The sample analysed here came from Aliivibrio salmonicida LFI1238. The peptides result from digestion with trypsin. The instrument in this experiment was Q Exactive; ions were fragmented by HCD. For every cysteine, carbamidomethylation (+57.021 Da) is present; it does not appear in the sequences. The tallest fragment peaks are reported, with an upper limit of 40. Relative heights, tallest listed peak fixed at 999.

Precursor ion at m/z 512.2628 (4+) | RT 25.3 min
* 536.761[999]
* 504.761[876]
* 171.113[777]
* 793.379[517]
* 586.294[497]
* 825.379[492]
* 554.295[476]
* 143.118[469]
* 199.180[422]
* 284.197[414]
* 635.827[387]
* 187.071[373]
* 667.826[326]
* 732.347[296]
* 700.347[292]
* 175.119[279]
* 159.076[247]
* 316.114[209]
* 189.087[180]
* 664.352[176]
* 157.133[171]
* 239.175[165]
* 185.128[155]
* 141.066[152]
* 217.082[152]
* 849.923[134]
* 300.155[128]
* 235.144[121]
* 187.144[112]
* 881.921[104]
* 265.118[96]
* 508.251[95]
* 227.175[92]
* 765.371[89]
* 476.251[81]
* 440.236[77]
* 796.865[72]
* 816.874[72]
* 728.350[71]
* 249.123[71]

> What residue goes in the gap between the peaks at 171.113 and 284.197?
The gap is 113.084, which matches leucine or isoleucine (L/I), residue mass 113.084.

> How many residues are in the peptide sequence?
Residues: 18.

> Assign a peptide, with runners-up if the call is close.
VALLGEEYVGMRPTM(+15.99)HAR, probable, 95%

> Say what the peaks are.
[(175.119, "y1"), (728.350, "y6"), (508.251, "y8^2"), (536.761, "y9^2"), (586.294, "y10^2"), (667.826, "y11^2"), (732.347, "y12^2"), (796.865, "y13^2"), (825.379, "y14^2"), (881.921, "y15^2"), (171.113, "b2"), (284.197, "b3"), (664.352, "y6-64"), (476.251, "y8-64^2"), (504.761, "y9-64^2"), (554.295, "y10-64^2"), (635.827, "y11-64^2"), (700.347, "y12-64^2"), (793.379, "y14-64^2"), (816.874, "y14-17^2"), (849.923, "y15-64^2"), (143.118, "a2"), (157.133, "internal AL-28"), (159.076, "internal GE-28"), (185.128, "internal AL"), (187.071, "internal GE"), (199.180, "internal LL-28"), (227.175, "internal LL"), (300.155, "internal LGE"), (316.114, "internal GEE")]

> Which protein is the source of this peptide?
Na(+)-translocating NADH-quinone reductase subunit A (nqrA, B6EIC3), residues 29 to 46.